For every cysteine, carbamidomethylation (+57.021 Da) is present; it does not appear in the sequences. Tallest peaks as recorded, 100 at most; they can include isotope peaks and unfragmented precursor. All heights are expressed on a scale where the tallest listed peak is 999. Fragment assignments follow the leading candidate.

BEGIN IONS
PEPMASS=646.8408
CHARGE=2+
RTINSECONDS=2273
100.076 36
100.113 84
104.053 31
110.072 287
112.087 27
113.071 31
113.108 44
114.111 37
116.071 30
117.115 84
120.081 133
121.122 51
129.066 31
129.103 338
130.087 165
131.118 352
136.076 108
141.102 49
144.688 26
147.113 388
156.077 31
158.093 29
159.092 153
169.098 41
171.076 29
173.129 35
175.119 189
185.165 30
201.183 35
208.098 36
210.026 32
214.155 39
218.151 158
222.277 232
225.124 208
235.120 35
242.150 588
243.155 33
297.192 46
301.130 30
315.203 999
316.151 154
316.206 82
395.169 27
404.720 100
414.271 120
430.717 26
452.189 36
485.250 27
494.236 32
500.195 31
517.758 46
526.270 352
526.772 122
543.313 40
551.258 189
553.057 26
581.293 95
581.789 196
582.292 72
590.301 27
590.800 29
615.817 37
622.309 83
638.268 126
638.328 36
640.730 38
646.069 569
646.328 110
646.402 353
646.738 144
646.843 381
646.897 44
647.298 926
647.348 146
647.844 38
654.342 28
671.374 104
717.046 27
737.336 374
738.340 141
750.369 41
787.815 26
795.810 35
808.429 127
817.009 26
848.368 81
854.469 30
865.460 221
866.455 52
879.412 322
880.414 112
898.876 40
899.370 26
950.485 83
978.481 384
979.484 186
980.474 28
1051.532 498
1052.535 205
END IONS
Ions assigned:
Imm-H 110.072
y1-H2O 129.103
y1-NH3 130.087
internal-PA-CO 141.102
y1 147.113
Imm-W 159.092
internal-PA 169.098
a2 214.155
y2 218.151
b2-NH3 225.124
b2 242.150
b2 isotope 243.155
y3-H2O 297.192
y3 315.203
y3 isotope 316.206
internal-HQE 395.169
y7++ 404.720
y4 414.271
internal-GHQE 452.189
b4 485.250
internal-HQEV 494.236
y9-NH3++ 517.758
y9++ 526.270
y9++ isotope 526.772
y5 543.313
y10-H2O++ 581.293
y10-NH3++ 581.789
y10-NH3++ isotope 582.292
y10++ 590.301
y10++ isotope 590.800
b5 622.309
parent-NH3++ 638.328
parent++ 646.843
parent++ isotope 647.348
parent++ 2nd isotope 647.844
y6-NH3 654.342
y6 671.374
b6 750.369
y7 808.429
y8 865.460
b7 879.412
b7 isotope 880.414
a8 950.485
b8 978.481
b8 isotope 979.484
y9 1051.532
y9 isotope 1052.535
First choice: LQWGHQEVPAK (firm)
Monoisotopic mass: 1291.6673 Da
Error: -0.2 ppm
Bonds covered: 10 of 10
Measured neutral mass: 1291.667 Da

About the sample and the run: Sample source (organism): Homo sapiens. Sample conditions: material: kidney tissue; method: LC-MS/MS, Q Exactive HF. The peptide ions were fragmented by HCD.